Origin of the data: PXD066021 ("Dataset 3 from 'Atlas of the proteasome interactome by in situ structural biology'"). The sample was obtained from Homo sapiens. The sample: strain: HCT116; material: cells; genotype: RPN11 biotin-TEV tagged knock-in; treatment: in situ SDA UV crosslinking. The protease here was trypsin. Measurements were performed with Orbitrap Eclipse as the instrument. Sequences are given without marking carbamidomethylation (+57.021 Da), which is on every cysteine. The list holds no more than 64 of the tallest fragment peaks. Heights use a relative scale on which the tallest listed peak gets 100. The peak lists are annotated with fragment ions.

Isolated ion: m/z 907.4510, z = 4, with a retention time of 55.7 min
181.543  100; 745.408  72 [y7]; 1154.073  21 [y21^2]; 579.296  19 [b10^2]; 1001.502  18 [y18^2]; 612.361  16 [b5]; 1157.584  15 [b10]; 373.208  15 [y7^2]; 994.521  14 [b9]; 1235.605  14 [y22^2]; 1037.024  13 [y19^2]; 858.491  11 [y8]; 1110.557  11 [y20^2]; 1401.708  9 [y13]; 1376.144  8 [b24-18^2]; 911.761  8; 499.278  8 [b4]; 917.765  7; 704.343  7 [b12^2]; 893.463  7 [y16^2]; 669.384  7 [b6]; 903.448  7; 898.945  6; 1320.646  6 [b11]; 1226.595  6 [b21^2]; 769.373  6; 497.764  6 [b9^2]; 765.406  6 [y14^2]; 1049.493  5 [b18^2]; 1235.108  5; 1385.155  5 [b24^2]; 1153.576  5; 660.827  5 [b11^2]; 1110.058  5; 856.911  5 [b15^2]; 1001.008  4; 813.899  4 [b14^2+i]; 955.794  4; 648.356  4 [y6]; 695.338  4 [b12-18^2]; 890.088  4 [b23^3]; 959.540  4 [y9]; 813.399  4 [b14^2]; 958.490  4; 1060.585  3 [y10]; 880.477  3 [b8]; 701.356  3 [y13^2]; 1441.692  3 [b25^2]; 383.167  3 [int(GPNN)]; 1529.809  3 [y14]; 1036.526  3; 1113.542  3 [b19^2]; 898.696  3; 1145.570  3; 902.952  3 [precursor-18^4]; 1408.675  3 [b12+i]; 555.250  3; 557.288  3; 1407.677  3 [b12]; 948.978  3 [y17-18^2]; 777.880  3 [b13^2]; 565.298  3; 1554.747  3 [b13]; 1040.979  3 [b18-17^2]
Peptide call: RGWVLGPNNYYSFASQ(+0.98)QQKPEDTTIPSTELAK - favoured, 75% or RGWVLGPNNYYSFASQQ(+0.98)QKPEDTTIPSTELAK - outside chance, 10% or RGWVLGPNNYYSFASQQQ(+0.98)KPEDTTIPSTELAK - outside chance, 10%